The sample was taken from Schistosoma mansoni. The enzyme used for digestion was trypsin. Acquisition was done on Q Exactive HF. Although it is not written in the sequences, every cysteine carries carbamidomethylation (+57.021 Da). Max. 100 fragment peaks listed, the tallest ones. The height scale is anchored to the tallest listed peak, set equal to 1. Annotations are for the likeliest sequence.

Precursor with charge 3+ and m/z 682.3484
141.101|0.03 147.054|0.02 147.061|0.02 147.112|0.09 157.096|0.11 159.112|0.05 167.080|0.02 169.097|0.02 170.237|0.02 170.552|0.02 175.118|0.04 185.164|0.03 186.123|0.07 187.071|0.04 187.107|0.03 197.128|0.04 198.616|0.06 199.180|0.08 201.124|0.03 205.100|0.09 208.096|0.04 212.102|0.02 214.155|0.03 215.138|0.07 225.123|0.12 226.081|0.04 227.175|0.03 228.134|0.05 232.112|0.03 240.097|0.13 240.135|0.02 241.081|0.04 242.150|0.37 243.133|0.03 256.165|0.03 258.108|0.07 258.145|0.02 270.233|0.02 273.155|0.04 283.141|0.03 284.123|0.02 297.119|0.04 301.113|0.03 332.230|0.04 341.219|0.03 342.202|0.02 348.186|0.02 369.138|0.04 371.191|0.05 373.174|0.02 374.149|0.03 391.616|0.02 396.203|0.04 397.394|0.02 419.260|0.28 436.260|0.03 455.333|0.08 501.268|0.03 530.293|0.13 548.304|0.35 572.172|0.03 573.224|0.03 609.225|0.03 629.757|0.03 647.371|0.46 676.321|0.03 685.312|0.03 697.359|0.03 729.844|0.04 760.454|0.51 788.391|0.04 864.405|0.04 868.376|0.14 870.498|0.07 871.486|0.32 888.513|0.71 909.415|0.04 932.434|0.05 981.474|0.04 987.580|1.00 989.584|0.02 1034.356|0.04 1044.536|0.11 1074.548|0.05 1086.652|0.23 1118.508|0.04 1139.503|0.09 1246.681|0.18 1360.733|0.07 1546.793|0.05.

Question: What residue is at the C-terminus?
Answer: K = lysine.

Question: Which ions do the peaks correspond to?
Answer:
- y1, 147.11
- internal GK, 186.12
- internal GE, 187.07
- a2, 214.16
- b2-NH3, 225.12
- internal VQ, 228.13
- internal QE-H2O, 240.10
- b2, 242.15
- internal QE, 258.11
- internal SGK, 273.16
- internal GEN, 301.11
- y3, 332.23
- internal VQL, 341.22
- internal LVE, 342.20
- b3, 371.19
- internal VESG, 373.17
- internal NCV, 374.15
- y4, 419.26
- y5-H2O, 530.29
- y5, 548.30
- y6, 647.37
- b6, 685.31
- y7, 760.45
- y8-H2O, 870.50
- y8-NH3, 871.49
- y8, 888.51
- y9, 987.58
- y10, 1086.65
- b10-H2O, 1139.50
- y11, 1246.68
- y12, 1360.73
- y14, 1546.79

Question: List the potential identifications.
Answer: LQEQGENCVVQLVESGKK
Confidence: 99%

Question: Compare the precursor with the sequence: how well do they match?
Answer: Referenced to the computed m/z of 682.3492, the error is -1.2 ppm.